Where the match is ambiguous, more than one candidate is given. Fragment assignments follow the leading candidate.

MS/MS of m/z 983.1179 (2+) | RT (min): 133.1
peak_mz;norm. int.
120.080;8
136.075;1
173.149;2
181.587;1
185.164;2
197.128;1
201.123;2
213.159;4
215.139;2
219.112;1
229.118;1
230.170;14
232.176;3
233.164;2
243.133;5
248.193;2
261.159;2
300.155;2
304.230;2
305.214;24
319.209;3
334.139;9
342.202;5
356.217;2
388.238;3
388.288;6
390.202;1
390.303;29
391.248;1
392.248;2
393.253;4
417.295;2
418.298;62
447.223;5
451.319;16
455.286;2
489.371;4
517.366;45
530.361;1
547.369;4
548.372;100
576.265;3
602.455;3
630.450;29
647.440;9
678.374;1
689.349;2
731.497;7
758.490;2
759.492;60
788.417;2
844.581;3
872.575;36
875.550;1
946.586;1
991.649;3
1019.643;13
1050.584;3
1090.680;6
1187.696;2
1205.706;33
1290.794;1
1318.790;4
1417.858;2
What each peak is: y(1) = 451.319; y(2) = 548.372; y(3) = 647.440; y(5) = 875.550; y(6) = 946.586; b(1) = 418.298; b(2) = 517.366; b(3) = 630.450; b(4) = 759.492; b(5) = 872.575; b(6) = 1019.643; b(7) = 1090.680; b(8) = 1205.706; b(9) = 1318.790; b(10) = 1417.858; y(2)-18 = 530.361; b(8)-18 = 1187.696; a(1) = 390.303; a(2) = 489.371; a(3) = 602.455; a(4) = 731.497; a(5) = 844.581; a(6) = 991.649; a(9) = 1290.794; int(VL-28) = 185.164; int(VP) = 197.128; int(DI-28) = 201.123; int(VL) = 213.159; int(LE-28) = 215.139; int(FA) = 219.112; int(DI) = 229.118; int(LF-28) = 233.164; int(LE) = 243.133; int(LF) = 261.159; int(ADI) = 300.155; int(FAD) = 334.139; int(VLE) = 342.202; int(LEL) = 356.217; int(ELF) = 390.202; int(LFAD) = 447.223; int(VLEL) = 455.286; immonium F = 120.080; intact tag = 305.214
Peptide: (tmtpro)-IVLELFADIVPK(tmtpro)
How sure: high
Precursor mass error: +0.3 ppm | Share of listed intensity explained: 90% | Cleavages seen: 11 of 11 | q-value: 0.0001 | Protein match: Peptidyl-prolyl cis-trans isomerase D (Ppid, Q9CR16) | Protein positions: 32-43 | Taxon: Mus musculus

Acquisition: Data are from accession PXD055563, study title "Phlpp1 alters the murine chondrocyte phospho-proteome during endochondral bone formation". Species sampled: Mus musculus. Recorded for this sample: material: chondrocytes; extract: total protein (unenriched); fraction: 12. Protease for the digest: trypsin. Mass spectrometer: Orbitrap Fusion Lumos.